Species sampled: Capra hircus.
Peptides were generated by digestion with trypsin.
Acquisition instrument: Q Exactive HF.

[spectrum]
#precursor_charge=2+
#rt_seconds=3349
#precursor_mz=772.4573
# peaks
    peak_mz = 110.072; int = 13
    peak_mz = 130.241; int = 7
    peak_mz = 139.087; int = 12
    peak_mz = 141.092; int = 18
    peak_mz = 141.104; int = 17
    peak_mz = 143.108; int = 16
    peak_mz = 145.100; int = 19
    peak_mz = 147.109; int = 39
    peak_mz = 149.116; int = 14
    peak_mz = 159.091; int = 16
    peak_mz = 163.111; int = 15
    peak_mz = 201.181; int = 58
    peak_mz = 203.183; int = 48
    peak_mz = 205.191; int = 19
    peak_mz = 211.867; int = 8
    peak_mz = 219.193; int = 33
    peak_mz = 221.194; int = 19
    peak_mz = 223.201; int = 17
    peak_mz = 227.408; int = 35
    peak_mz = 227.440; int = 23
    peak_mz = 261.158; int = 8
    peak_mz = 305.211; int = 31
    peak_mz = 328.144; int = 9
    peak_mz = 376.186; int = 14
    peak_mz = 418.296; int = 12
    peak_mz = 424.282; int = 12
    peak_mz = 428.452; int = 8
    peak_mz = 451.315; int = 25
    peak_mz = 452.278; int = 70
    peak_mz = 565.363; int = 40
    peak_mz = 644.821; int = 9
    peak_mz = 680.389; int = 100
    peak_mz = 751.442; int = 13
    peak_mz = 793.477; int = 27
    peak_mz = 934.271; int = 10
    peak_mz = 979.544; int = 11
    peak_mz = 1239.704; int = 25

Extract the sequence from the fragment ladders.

The precursor sits at m/z 772.4573 with charge 2+, so the neutral mass is 1542.900 Da.

b fragments, read from the N-terminus, starting with one proton (1.007):
b1 452.278: +451.271 = F with the terminal +304.21
b2 565.363: +113.085 = L/I
b3 680.389: +115.026 = D
b4 793.477: +113.088 = L/I
b5 979.544: +186.067 = W
From the final b ion to the whole peptide (MH+ minus water): 546.35 = a gap (could be K(+304.21) + N, in either order)

What the steps support is [+304.2054]-FLDLW{546.35}; they leave the rest open. L = Leu or Ile.

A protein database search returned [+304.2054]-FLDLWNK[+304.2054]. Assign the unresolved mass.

546.35 Da is NK[+304.2054], whose residues add up to 546.343.
Calculated mass 1542.902 Da; observed 1542.900 Da.

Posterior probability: 0.98
Assigned peaks:
| m/z | ion |
|---|---|
| 451.315 | y1 +K[+304.2054] |
| 751.442 | y3 +WN |
| 452.278 | b1 +[+304.2054]-F |
| 565.363 | b2 +L |
| 680.389 | b3 +D |
| 793.477 | b4 +L |
| 979.544 | b5 +W |
| 424.282 | a1 |
| 159.091 | Imm-W |
| 305.211 | intact tag |